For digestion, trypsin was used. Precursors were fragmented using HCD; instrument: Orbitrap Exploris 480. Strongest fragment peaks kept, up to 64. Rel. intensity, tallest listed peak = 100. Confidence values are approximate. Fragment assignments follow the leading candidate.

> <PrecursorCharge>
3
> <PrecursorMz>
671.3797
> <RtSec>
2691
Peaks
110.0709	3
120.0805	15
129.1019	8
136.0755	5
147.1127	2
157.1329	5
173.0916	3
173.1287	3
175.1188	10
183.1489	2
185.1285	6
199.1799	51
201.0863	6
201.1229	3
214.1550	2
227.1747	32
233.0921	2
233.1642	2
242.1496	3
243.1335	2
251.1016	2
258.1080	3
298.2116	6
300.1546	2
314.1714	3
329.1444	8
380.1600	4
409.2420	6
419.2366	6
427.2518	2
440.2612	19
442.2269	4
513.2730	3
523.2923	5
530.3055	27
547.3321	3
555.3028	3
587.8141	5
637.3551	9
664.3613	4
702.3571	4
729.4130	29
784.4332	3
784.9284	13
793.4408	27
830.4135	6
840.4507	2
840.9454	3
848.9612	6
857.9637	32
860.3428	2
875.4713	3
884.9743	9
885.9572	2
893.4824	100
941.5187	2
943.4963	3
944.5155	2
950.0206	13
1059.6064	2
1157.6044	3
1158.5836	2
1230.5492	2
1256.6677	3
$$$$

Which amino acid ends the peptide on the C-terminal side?
R, that is, arginine.

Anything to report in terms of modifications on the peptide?
No, nothing to report.

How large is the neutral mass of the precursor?
A neutral mass of 2011.117 Da follows from (m/z − 1.00728) × 3.

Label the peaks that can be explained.
175.1188 y1 +R, 419.2366 y3 +PF, 547.3321 y4 +K, 409.2420 y6^2 +NR, 1059.6064 y8 +LE, 530.3055 y8^2, 587.8141 y9^2 +D, 637.3551 y10^2 +V, 729.4130 y12^2 +IA, 793.4408 y13^2 +Q, 857.9637 y14^2 +E, 893.4824 y15^2 +A, 950.0206 y16^2 +L, 227.1747 b2 +LL, 298.2116 b3 +A, 427.2518 b4 +E, 1157.6044 y9-NH3, 1256.6677 y10-NH3, 664.3613 y11-NH3^2, 784.4332 y13-H2O^2, 784.9284 y13-NH3^2, 848.9612 y14-H2O^2, 884.9743 y15-NH3^2, 941.5187 y16-NH3^2, 199.1799 a2, 157.1329 int(LA-CO), 173.0916 int(AE-CO), 185.1285 int(LA), 201.0863 int(AE), 214.1550 int(QI-CO), 242.1496 int(QI), 243.1335 int(LE), 258.1080 int(EQ), 314.1714 int(LAE), 329.1444 int(AEQ), 442.2269 int(LAEQ), 513.2730 int(LENR), 120.0805 imm F

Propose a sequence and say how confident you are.
1. LLAEQIAVDLENRKPFR (near certain)

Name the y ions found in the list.
y1, y3, y4, y6, y8, y9, y10, y12, y13, y14, y15 and y16.

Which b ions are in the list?
b2, b3 and b4.

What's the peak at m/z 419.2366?
The ion y3 accounts for m/z 419.2366: the last 3 residues (PFR), charge 1+.

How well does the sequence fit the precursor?
Computed m/z 671.3811, giving -2.1 ppm error.